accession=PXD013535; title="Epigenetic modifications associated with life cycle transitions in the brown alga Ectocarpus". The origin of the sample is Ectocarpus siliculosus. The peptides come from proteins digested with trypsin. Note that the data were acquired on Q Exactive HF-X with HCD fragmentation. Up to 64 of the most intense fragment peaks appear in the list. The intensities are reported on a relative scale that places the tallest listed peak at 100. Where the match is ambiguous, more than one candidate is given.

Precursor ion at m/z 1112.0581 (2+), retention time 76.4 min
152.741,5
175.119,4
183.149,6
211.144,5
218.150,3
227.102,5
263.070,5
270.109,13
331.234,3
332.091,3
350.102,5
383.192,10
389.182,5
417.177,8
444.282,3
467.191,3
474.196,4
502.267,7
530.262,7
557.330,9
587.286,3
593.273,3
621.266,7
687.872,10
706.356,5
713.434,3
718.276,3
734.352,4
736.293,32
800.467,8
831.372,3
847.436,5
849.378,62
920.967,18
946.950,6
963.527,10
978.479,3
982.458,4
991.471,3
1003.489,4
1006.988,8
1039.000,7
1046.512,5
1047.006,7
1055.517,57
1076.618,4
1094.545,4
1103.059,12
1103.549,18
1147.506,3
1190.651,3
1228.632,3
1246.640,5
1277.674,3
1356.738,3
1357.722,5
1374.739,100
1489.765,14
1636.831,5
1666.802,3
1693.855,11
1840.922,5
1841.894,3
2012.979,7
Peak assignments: y2 (218.150) | y3 (331.234) | y5 (557.330) | y6 (713.434) | y7 (800.467) | y8 (963.527) | y9 (1076.618) | y10 (1190.651) | y11 (1277.674) | y12 (1374.739) | y12^2 (687.872) | y13 (1489.765) | y14 (1636.831) | y15 (1693.855) | y15^2 (847.436) | y16 (1840.922) | y16^2 (920.967) | y17^2 (978.479) | y18 (2012.979) | y18^2 (1006.988) | y19^2 (1055.517) | b2 (211.144) | b4 (383.192) | b5 (530.262) | b6 (587.286) | b7 (734.352) | b8 (849.378) | b11 (1147.506) | b15 (1666.802) | b17^2 (946.950) | b18^2 (1003.489) | b19^2 (1039.000) | y12-18 (1356.738) | y12-17 (1357.722) | y19-18^2 (1046.512) | y19-17^2 (1047.006) | b8-18 (831.372) | a2 (183.149) | a5 (502.267) | a7 (706.356) | prec-18^2 (1103.059) | prec-17^2 (1103.549) | int. PE (227.102) | int. PGD (270.109) | int. PGDF (417.177) | int. DFGF (467.191) | int. PGDFG (474.196) | int. PGDFGF (621.266)
Leading candidate: IPGDFGFDPSNLYSRPELAK
ID confidence: very high, 99%
Mods: none
Monoisotopic mass: 2222.1008 Da
Intensity explained: 85%
Backbone bonds with an ion: 18 of 19
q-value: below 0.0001
Protein's organism: Ectocarpus siliculosus